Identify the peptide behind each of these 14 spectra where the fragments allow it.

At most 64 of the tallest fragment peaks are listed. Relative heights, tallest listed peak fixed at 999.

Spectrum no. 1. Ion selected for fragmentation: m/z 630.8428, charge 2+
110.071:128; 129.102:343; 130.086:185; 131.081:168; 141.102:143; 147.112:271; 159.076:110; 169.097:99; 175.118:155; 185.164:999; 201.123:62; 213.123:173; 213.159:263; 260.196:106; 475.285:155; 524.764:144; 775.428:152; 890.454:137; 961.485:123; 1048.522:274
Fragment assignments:
147.11 y1 +K
260.20 y2 +I
475.29 y4 +TN
775.43 y6 +DK(+57.02)
890.45 y7 +D
961.49 y8 +A
1048.52 y9 +S
524.76 y9^2+
213.16 b2 +VL
129.10 y1-18
130.09 y1-17
185.16 a2
131.08 int. SA-28
159.08 int. SA
201.12 int. LS
Top hit: VLSADDK(+57.02)TNIK, 40%; or VLSADD(+57.02)KTNIK, 35%
The site of the modification is ambiguous.

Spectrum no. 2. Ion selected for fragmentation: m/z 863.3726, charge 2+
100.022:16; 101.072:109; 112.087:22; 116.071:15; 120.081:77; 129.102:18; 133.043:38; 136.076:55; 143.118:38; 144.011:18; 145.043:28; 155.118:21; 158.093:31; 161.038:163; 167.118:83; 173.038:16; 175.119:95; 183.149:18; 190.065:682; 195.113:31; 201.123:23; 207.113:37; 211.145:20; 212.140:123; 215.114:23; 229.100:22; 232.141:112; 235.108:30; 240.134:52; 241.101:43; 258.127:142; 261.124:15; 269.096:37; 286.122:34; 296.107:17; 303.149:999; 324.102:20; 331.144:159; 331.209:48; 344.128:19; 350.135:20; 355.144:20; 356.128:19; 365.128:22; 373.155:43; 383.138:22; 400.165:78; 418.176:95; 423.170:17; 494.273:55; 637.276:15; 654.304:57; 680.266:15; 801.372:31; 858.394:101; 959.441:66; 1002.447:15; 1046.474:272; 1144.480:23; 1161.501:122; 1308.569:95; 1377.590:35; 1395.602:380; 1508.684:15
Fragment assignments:
175.12 y1 +R
232.14 y2 +G
331.21 y3 +V
494.27 y4 +Y
654.30 y5 +C(+57.02)
801.37 y6 +F
858.39 y7 +G
959.44 y8 +T
1046.47 y9 +S
1161.50 y10 +D
1308.57 y11 +F
1395.60 y12 +S
1508.68 y13 +I
331.14 b2 +(+57.02)-C(+57.02)I
418.18 b3 +S
680.27 b5 +FD
158.09 y1-17
215.11 y2-17
637.28 y5-17
1144.48 y10-17
1377.59 y12-18
400.17 b3-18
190.07 a1
303.15 a2
201.12 int. IS
207.11 int. SF-28
235.11 int. SF
296.11 int. C(+57.02)Y-28
324.10 int. C(+57.02)Y
350.14 int. SFD
365.13 int. GFC(+57.02)
423.17 int. C(+57.02)YV
112.09 imm(R-17)
120.08 imm(F)
133.04 imm(C(cam))
136.08 imm(Y)
Top hit: (+57.02)-C(+57.02)ISFDSTGFC(+57.02)YVGR, 60%

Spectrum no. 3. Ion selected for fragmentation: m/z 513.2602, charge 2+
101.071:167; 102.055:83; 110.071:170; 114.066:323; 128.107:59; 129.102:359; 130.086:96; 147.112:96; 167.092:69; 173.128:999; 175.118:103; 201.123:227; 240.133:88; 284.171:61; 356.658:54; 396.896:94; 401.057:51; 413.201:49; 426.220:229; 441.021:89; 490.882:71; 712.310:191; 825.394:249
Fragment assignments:
175.12 y1 +R
426.22 y3 +GH(+57.02)
712.31 y6 +GND
356.66 y6^2+
825.39 y7 +L
413.20 y7^2+
201.12 b2 +TV
173.13 a2
110.07 imm(H)
Top hit: TVLGNDGH(+57.02)R, 70%

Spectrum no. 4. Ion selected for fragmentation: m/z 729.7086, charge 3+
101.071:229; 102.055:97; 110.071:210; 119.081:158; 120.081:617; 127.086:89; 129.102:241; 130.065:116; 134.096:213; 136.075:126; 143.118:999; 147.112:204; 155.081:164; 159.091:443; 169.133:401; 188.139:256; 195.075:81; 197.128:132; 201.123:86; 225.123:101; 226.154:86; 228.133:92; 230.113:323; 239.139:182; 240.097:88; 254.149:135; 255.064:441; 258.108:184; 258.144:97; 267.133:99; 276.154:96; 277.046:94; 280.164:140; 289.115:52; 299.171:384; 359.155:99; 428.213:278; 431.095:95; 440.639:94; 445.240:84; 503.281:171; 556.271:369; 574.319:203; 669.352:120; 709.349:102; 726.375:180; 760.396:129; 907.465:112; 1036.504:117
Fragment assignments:
147.11 y1 +K
276.15 y2 +E
503.28 y4 +NL
574.32 y5 +A
760.40 y6 +W
907.47 y7 +F
1036.50 y8 +E
299.17 b2 +(+57.02)-LQ
428.21 b3 +E
556.27 b4 +Q
669.35 b5 +L
726.38 b6 +G
129.10 y1-18
258.14 y2-18
709.35 b6-17
143.12 a1
127.09 int. GP-28
155.08 int. GP
169.13 int. PV-28
197.13 int. PV
201.12 int. VT
228.13 int. NL
230.11 int. TQ
240.10 int. QE-18
254.15 int. GPV
258.11 int. QE
359.16 int. TQE
101.07 imm(Q)
102.06 imm(E)
120.08 imm(F)
159.09 imm(W)
Top hit: (+57.02)-LQEQLGPVTQEFWANLEK, 75%

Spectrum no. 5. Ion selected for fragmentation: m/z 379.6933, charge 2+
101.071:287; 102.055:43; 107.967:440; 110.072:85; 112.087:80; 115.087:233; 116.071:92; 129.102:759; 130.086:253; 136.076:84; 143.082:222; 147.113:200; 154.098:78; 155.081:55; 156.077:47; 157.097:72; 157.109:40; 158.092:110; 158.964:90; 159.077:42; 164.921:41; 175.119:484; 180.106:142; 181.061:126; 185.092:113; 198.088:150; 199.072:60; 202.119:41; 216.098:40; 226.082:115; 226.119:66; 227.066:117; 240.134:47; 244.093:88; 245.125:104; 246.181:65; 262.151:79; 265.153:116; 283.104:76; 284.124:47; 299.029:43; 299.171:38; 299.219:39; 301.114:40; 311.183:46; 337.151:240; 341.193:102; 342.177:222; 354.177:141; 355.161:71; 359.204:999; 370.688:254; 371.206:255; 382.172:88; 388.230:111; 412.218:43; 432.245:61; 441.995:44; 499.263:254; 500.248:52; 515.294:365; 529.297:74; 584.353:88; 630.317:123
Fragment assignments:
175.12 y1 +R
262.15 y2 +S
359.20 y3 +P
515.29 y5 +GV
630.32 y6 +D
244.09 b2 +QD
301.11 b3 +G
157.11 y1-18
158.09 y1-17
245.13 y2-17
341.19 y3-18
342.18 y3-17
226.08 b2-18
227.07 b2-17
283.10 b3-18
382.17 b4-18
101.07 a1
216.10 a2
370.69 precursor-18^2+
129.10 int. GV-28
157.10 int. GV
185.09 int. PS
112.09 imm(R-17)
Top hit: QDGVPSR, 99%
Modified residues: none | Bonds covered: 6 of 6 | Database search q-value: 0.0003 | Residues the ladder does not order: none

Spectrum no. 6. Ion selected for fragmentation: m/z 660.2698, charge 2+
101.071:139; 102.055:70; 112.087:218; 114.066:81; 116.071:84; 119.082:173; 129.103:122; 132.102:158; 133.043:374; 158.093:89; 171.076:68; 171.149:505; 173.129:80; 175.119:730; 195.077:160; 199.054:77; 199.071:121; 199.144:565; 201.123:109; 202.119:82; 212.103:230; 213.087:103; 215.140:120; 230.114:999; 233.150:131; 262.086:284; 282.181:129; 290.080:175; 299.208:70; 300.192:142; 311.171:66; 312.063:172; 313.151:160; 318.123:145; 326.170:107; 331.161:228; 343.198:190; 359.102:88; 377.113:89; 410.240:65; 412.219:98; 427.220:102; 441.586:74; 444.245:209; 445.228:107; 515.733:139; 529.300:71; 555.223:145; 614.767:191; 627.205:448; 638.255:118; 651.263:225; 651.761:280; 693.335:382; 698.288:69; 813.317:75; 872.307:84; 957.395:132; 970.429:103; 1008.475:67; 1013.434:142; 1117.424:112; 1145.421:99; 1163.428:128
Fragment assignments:
175.12 y1 +R
693.34 y6
515.73 y9^2+ +SLD(+21.98)
290.08 b2 +C(+57.02)E
377.11 b3 +S
627.21 b5 +LD(+21.98)
872.31 b8 +STG
1145.42 b10 +LC(+57.02)
158.09 y1-17
318.12 y2-17
813.32 y7-17
1013.43 y9-17
359.10 b3-18
133.04 a1
262.09 a2
1117.42 a10
651.26 precursor-18^2+
651.76 precursor-17^2+
102.06 imm(E)
112.09 imm(R-17)
Top hit: C(+57.02)ESLDSTGLC(+57.02)R, carrying a sodium ion in place of a proton (+21.982 Da) at an undetermined site, 90%

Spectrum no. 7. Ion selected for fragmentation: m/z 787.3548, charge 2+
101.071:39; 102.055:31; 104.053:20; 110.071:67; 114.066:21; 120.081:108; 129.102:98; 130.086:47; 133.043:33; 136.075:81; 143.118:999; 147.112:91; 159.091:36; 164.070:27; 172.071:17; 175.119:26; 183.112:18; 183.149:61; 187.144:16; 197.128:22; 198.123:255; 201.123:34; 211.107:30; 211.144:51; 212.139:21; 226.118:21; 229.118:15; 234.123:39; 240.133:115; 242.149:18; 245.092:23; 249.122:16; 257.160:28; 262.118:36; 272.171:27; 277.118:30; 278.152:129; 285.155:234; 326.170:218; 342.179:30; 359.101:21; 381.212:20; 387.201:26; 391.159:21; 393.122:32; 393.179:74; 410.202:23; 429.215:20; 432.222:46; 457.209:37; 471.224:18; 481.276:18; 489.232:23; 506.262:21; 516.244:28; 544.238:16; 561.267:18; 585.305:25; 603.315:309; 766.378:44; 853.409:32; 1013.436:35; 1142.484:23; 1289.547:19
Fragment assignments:
147.11 y1 +K
278.15 y2 +M
393.18 y3 +D
506.26 y4 +L
603.32 y5 +P
766.38 y6 +Y
853.41 y7 +S
1013.44 y8 +C(+57.02)
1142.48 y9 +E
1289.55 y10 +F
285.16 b2 +(+57.02)-IN
432.22 b3 +F
561.27 b4 +E
129.10 y1-18
130.09 y1-17
489.23 y4-17
585.31 y5-18
544.24 b4-17
143.12 a1
257.16 a2
183.15 int. PL-28
201.12 int. LD-28
211.14 int. PL
229.12 int. LD
234.12 int. NF-28
249.12 int. FE-28
262.12 int. NF
277.12 int. FE
326.17 int. PLD
391.16 int. NFE
457.21 int. PLDM
102.06 imm(E)
104.05 imm(M)
120.08 imm(F)
133.04 imm(C(cam))
136.08 imm(Y)
Top hit: (+57.02)-INFEC(+57.02)SYPLDMK, 70%

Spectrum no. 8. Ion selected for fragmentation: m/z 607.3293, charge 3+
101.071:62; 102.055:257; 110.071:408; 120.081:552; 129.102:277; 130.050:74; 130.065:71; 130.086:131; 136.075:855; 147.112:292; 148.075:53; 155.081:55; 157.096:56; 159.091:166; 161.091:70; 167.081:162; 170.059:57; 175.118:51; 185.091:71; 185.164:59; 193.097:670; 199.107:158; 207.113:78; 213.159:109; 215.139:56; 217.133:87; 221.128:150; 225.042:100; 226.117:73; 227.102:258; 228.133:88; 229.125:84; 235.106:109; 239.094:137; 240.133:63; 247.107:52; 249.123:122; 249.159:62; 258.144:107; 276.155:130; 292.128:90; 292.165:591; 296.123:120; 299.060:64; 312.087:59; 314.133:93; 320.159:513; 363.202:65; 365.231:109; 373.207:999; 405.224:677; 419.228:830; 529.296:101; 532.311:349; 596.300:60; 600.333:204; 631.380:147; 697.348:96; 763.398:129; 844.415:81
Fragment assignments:
147.11 y1 +K
276.16 y2 +E
373.21 y3 +P
529.30 y5 +GV
600.33 y6 +A
763.40 y7 +Y
320.16 b2 +(+57.02)-YV
419.23 b3 +V
532.31 b4 +L
631.38 b5 +V
129.10 y1-18
130.09 y1-17
258.14 y2-18
193.10 a1
292.17 a2
157.10 int. GV
167.08 int. PS-18
185.09 int. PS
185.16 int. VL-28
199.11 int. PE-28
207.11 int. YA-28
213.16 int. VL
227.10 int. PE
228.13 int. AGV
235.11 int. YA
292.13 int. YAG
296.12 int. PSE-18
314.13 int. PSE
102.06 imm(E)
136.08 imm(Y)
Top hit: (+57.02)-YVVLVPSELYAGVPEK, 75%

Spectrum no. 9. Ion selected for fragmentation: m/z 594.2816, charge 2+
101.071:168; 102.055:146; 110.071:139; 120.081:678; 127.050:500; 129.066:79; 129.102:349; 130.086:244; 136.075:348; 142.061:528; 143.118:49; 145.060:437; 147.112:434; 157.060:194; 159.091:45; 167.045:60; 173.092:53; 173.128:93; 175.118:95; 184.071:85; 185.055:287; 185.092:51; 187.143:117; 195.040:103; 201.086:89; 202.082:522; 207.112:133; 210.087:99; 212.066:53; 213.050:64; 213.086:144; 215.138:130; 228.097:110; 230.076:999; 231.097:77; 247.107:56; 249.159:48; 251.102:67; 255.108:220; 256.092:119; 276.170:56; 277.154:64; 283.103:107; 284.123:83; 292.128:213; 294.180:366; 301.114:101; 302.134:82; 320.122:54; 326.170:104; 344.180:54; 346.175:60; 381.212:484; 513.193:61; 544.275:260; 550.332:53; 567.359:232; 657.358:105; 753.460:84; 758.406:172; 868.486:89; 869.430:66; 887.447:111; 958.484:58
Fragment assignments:
147.11 y1 +K
294.18 y2 +F
381.21 y3 +S
544.28 y4 +Y
657.36 y5 +L
758.41 y6 +T
887.45 y7 +E
958.48 y8 +A
230.08 b2 +(+57.02)-DG
301.11 b3 +A
129.10 y1-18
130.09 y1-17
276.17 y2-18
277.15 y2-17
869.43 y7-18
212.07 b2-18
283.10 b3-18
513.19 b5-18
145.06 a1
202.08 a2
101.07 int. GA-28
129.07 int. GA
173.09 int. AE-28
187.14 int. TL-28
201.09 int. AE
213.09 int. ET-18
215.14 int. TL
231.10 int. ET
251.10 int. YS
284.12 int. AET-18
302.13 int. AET
326.17 int. ETL-18
344.18 int. ETL
102.06 imm(E)
120.08 imm(F)
136.08 imm(Y)
Top hit: (+57.02)-DGAETLYSFK, 45%; or D(+57.02)GAETLYSFK, 20%
The site of the modification is ambiguous.

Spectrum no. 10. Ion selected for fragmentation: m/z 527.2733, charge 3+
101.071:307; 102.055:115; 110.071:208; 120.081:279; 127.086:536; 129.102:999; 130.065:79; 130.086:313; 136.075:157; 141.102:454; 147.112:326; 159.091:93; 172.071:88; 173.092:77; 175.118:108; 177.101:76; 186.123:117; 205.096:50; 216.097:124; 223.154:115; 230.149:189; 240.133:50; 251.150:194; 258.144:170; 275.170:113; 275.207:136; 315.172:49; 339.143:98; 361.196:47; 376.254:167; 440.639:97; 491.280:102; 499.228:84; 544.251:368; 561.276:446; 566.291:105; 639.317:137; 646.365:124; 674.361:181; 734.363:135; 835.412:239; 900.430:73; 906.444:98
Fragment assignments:
147.11 y1 +K
275.21 y2 +K
376.25 y3 +T
491.28 y4 +D
734.36 y6 +NE
835.41 y7 +T
906.44 y8 +A
186.12 b1 +(+57.02)-K
561.28 b5
674.36 b6 +I
129.10 y1-18
130.09 y1-17
544.25 b5-17
646.37 a6
102.06 imm(E)
120.08 imm(F)
Top hit: (+57.02)-KGFGNIATNEDTKK, 60%; or K(+57.02)GFGNIATNEDTKK, 5%
The site of the modification is ambiguous.

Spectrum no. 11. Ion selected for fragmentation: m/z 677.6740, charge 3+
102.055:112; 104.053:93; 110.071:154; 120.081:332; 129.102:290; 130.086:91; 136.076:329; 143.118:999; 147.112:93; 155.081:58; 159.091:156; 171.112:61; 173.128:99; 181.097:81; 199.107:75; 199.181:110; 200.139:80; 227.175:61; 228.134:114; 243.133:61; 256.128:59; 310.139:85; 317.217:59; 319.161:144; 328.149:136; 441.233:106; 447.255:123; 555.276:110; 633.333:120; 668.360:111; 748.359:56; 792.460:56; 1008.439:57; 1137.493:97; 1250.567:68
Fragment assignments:
147.11 y1 +K
319.16 y3 +GD
447.26 y4 +K
633.33 y5 +W
748.36 y6 +D
1008.44 y8 +ME
1137.49 y9 +E
1250.57 y10 +I
171.11 b1 +(+57.02)-I
228.13 b2 +G
555.28 b5 +PTE
668.36 b6 +L
129.10 y1-18
130.09 y1-17
143.12 a1
200.14 a2
155.08 int. GP
181.10 int. PT-18
199.11 int. PT
199.18 int. LL-28
227.18 int. LL
243.13 int. EL
256.13 int. GPT
310.14 int. PTE-18
328.15 int. PTE
441.23 int. PTEL
102.06 imm(E)
104.05 imm(M)
159.09 imm(W)
Top hit: (+57.02)-IGPTELLIEMEDWKGDK, 85%
Modified residues: carbamidomethylation on the N-terminus | Bonds covered: 12 of 16 | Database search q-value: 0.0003 | Residues the ladder does not order: P3-E5, M10-E11, G15-D16

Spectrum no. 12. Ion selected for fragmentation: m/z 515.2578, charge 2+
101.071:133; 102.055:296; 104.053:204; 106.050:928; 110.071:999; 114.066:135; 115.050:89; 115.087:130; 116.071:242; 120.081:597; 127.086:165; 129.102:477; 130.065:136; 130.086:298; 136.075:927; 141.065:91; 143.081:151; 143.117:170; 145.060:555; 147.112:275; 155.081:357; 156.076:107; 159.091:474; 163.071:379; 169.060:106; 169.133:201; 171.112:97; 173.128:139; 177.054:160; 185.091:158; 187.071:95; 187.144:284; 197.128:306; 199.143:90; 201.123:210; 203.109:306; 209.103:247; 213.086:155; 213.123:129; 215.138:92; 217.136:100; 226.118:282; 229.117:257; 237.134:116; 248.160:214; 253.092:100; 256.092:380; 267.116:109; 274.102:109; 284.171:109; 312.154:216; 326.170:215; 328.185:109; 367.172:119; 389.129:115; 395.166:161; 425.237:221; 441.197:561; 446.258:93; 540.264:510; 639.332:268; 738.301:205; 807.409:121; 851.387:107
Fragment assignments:
106.05 y1 +S
163.07 y2 +G
213.09 b2 +DP
312.15 b3 +V
441.20 b4 +E
540.26 b5 +V
639.33 b6 +V
145.06 y2-18
274.10 y3-18
185.09 a2
326.17 int. PVE
328.19 int. VEV
425.24 int. PVEV
102.06 imm(E)
Top hit: DPVEVVVEGS, 99%
Modified residues: none | Bonds covered: 7 of 9 | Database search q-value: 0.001 | Residues the ladder does not order: D1-P2, V7-E8

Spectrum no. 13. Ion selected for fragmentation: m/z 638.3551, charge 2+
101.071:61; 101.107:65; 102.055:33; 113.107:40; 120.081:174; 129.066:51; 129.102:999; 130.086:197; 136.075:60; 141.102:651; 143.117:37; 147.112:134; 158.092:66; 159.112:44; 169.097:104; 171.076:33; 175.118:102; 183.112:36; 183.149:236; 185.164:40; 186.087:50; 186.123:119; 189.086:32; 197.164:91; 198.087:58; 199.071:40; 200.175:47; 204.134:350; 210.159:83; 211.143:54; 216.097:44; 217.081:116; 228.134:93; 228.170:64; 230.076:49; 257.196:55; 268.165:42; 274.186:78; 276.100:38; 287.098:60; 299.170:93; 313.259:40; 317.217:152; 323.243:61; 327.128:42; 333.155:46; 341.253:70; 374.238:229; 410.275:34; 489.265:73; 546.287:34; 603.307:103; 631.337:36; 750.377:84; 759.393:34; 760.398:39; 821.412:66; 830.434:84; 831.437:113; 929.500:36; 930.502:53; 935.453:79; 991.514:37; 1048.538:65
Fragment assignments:
147.11 y1 +K
317.22 y3 +GL
489.27 y4 +D(+57.02)
603.31 y5 +N
750.38 y6 +F
821.41 y7 +A
935.45 y8 +N
1048.54 y9 +I
228.17 b2 +KV
341.25 b3 +I
129.10 y1-18
130.09 y1-17
210.16 b2-18
211.14 b2-17
323.24 b3-18
101.11 a1
200.18 a2
313.26 a3
299.17 int. INA
333.16 int. NAF
120.08 imm(F)
Top hit: KVINAFND(+57.02)GLK, 30%; or KVINAFNDGLK(+57.02), 25%
The site of the modification is ambiguous.

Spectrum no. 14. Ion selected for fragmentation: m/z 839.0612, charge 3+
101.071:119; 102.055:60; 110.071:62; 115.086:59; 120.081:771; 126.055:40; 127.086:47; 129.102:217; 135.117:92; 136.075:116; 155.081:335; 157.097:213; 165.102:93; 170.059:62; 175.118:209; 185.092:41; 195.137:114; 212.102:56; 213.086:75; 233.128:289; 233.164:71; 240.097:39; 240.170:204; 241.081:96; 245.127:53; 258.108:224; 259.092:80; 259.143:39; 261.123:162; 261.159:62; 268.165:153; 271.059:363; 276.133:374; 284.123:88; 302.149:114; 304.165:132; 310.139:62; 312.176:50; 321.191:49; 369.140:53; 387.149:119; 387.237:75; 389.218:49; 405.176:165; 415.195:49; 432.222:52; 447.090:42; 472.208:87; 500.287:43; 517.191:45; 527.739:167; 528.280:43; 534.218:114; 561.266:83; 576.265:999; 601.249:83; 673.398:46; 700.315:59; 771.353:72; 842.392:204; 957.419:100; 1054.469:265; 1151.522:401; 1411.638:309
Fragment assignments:
175.12 y1 +R
312.18 y2 +H
472.21 y3 +C(+57.02)
601.25 y4 +E
700.32 y5 +V
771.35 y6 +A
842.39 y7 +A
957.42 y8 +D
1054.47 y9 +P
527.74 y9^2+
1151.52 y10 +P
576.27 y10^2+
1411.64 y12 +PY
157.10 b1 +(+43.01)-L
304.17 b2 +F
432.22 b3 +Q
561.27 b4 +E
415.20 b3-17
129.10 a1
127.09 int. PG-28
155.08 int. PG
185.09 int. PD-28
213.09 int. PD
233.13 int. PY-28
240.10 int. QE-18
241.08 int. EE-18
245.13 int. FP
258.11 int. QE
259.09 int. EE
261.12 int. PY
268.17 int. PGI
276.13 int. FQ
284.12 int. PDA
302.15 int. FPG
310.14 int. PPD
369.14 int. QEE-18
387.15 int. QEE
405.18 int. FQE
528.28 int. PGIPY
534.22 int. FQEE
101.07 imm(Q)
102.06 imm(E)
110.07 imm(H)
120.08 imm(F)
136.08 imm(Y)
Top hit: (+43.01)-LFQEEFPGIPYPPDAAVEC(+57.02)HR, 90%
Modified residues: carbamylation on the N-terminus and carbamidomethylation on C19 | Bonds covered: 15 of 20 | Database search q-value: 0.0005 | Residues the ladder does not order: E5-I9, P10-Y11

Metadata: The specimen is from Rattus norvegicus. Scent marks, urine or clitoral gland extracts diluted in 25 mM ammonium bicarbonate, in-solution trypsin digestion; nanoLC C18 (50 cm) 3-40% acetonitrile gradient, Q Exactive or Q Exactive HF, DDA top-10 HCD, label-free quantification. Digestion was done with trypsin.